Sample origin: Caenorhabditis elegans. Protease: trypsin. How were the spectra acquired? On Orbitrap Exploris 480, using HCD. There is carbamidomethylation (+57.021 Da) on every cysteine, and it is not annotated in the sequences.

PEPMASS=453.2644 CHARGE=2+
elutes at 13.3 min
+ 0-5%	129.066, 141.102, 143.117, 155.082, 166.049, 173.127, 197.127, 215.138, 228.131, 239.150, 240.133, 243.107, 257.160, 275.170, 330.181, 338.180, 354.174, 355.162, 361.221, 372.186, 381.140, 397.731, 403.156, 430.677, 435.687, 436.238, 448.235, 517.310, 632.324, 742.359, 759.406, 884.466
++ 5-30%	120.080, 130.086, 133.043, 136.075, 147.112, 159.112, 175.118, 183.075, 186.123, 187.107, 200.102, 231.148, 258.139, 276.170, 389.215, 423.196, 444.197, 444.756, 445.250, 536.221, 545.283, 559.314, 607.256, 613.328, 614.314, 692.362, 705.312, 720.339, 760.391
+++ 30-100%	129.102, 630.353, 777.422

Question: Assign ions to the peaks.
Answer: 147.112 (y1), 275.170 (y2), 389.215 (y3), 559.314 (y5), 630.353 (y6), 777.422 (y7), 276.170 (b2), 517.310 (b5), 759.406 (b7), 129.102 (y1-H2O), 130.086 (y1-NH3), 257.160 (y2-H2O), 258.139 (y2-NH3), 372.186 (y3-NH3), 613.328 (y6-NH3), 760.391 (y7-NH3), 330.181 (b3-NH3), 120.080 (imm F)

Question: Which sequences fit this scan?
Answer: KFAGLNQK - 0.99

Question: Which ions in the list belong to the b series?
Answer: b2, b5 and b7.

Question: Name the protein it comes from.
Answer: DIOX_N domain-containing protein (lin-40, O61907), residues 620 to 627.

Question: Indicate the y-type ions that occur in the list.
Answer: y1, y2, y3, y5, y6 and y7.